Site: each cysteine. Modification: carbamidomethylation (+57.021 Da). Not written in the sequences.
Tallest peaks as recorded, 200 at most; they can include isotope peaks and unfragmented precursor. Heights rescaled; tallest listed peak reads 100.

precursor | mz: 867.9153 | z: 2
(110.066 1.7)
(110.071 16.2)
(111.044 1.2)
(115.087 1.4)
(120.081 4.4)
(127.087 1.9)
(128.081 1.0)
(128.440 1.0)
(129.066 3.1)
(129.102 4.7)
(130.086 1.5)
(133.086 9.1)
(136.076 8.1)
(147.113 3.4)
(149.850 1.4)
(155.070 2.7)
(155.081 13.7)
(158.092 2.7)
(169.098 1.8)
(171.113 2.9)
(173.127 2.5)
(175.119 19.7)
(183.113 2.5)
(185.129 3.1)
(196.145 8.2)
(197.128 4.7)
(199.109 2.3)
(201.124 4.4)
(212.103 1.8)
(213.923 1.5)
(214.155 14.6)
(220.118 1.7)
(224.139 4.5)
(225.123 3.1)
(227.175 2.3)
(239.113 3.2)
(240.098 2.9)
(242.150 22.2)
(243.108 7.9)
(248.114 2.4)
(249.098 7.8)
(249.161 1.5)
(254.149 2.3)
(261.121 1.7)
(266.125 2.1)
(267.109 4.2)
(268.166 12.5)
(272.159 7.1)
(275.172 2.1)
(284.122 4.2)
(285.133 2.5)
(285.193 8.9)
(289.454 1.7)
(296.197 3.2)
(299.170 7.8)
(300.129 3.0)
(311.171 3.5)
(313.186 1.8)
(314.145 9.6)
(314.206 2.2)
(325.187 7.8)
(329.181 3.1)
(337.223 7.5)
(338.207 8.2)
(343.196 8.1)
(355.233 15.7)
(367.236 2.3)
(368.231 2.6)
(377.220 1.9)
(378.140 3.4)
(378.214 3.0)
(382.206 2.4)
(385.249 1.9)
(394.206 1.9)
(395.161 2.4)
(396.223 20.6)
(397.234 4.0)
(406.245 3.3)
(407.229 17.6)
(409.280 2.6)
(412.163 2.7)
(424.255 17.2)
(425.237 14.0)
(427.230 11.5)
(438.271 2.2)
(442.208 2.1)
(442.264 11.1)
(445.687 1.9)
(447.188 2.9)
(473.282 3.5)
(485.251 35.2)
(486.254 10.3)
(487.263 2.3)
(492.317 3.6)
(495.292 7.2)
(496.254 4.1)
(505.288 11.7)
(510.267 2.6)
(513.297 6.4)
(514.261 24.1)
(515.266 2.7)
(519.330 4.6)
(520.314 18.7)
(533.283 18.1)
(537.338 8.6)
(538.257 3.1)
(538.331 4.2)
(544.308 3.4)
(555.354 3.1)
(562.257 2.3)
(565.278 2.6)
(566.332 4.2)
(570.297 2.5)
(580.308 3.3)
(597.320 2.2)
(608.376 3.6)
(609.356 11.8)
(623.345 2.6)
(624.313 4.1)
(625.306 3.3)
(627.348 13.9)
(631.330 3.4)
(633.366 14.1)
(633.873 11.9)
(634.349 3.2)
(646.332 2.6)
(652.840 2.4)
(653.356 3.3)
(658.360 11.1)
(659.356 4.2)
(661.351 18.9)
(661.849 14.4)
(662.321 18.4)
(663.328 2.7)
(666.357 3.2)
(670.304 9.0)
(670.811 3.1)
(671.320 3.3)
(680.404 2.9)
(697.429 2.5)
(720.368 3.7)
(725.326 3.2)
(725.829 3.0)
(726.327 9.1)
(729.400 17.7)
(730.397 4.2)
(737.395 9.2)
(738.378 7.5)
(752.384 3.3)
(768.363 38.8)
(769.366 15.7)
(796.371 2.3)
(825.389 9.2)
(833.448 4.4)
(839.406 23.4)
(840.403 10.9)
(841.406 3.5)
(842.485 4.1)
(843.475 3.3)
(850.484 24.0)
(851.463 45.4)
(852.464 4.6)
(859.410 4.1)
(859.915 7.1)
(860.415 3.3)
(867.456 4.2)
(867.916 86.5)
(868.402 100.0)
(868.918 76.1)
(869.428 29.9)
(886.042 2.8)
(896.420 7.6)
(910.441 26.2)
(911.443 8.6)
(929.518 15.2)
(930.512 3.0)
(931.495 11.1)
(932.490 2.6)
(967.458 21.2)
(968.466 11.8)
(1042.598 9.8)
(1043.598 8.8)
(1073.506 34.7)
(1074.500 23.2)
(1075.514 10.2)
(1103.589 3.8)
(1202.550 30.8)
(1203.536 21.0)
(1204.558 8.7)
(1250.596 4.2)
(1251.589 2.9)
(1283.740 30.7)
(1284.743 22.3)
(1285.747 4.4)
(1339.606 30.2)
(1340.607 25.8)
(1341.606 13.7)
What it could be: {"PGLQHEYAAPADYFR": "99%"}
Modifications: none
Formula: C80H111N21O23
Monoisotopic mass: 1733.8162 Da
Taxon: Homo sapiens
Measured neutral mass: 1733.816 Da
Order taken from the database: P1-G2, A11-D12, Y13-F14
Peak identities: 110.071 immonium H, 120.081 immonium F, 127.087 a2, 136.076 immonium Y, 155.081 b2, 158.092 y1-NH3, 175.119 y1, 268.166 b3, 284.122 internal-PAD, 299.170 internal-GLQ, 311.171 internal-AAPA, 368.231 a4, 378.214 b4-H2O, 396.223 b4, 447.188 internal-PADY, 485.251 y3, 486.254 y3 isotope, 505.288 a5, 533.283 b5, 662.321 b6, 663.328 b6 isotope, 670.304 y11 2+, 670.811 y11 2+ isotope, 671.320 y5, 725.326 y12-H2O 2+, 725.829 y12-H2O 2+ isotope, 768.363 y6, 769.366 y6 isotope, 825.389 b7, 839.406 y7, 840.403 y7 isotope, 841.406 y7 2nd isotope, 859.410 precursor-NH3 2+, 859.915 precursor-NH3 2+ isotope, 860.415 precursor-NH3 2+ 2nd isotope, 867.916 precursor 2+, 896.420 b8, 910.441 y8, 911.443 y8 isotope, 967.458 b9, 968.466 b9 isotope, 1073.506 y9, 1074.500 y9 isotope, 1202.550 y10, 1339.606 y11, 1340.607 y11 isotope, 1341.606 y11 2nd isotope

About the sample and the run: This sample is of Homo sapiens origin. MS2 fragmentation method: HCD.